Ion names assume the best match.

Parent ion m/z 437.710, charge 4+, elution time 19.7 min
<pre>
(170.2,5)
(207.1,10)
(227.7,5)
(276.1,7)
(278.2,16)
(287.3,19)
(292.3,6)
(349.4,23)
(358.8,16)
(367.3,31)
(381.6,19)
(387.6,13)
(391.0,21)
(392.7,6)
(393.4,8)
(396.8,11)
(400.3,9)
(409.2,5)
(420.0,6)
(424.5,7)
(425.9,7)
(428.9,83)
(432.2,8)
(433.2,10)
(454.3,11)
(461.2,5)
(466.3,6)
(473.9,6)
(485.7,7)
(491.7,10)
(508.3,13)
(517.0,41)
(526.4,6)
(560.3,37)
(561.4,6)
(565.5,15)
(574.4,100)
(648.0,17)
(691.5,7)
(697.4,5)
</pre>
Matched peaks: 276.1 y2, 432.2 y3, 560.3 y4, 697.4 y5, 349.4 y5^2+, 392.7 y6^2+, 466.3 y7^2+, 517.0 y8^2+, 574.4 y9^2+, 648.0 y10^2+, 691.5 y11^2+, 367.3 b1, 454.3 b2, 227.7 b2^2+, 358.8 b4^2+, 409.2 b5^2+, 526.4 b7^2+, 491.7 b10^3+, 565.5 y9-H2O^2+, 473.9 b6-H2O^2+, 433.2 parent-H2O^4+, 561.4 y4 iso1
Top candidate: [TMT6plex]-HSFDTFSHQRPC[Carbamidomethyl]
Confidence: 0.99
Alternatives: nothing close
Mods: a TMT 6/10/11-plex tag on the N-terminus and carbamidomethylation on C12; Chemical formula: C73[13C]4H111N22[15N]O22S; Share of listed intensity explained: 59%; Bonds covered: 10 of 11; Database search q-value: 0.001; Protein's organism: Homo sapiens; Peptide ends: one end was not made by the enzyme

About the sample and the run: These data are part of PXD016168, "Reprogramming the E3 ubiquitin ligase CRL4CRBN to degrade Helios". Sample organism: Homo sapiens. Cleaved with trypsin. Peptides were fragmented with CID and the spectra were recorded on Orbitrap Fusion Lumos. Fragment m/z values are accurate only to about 0.5.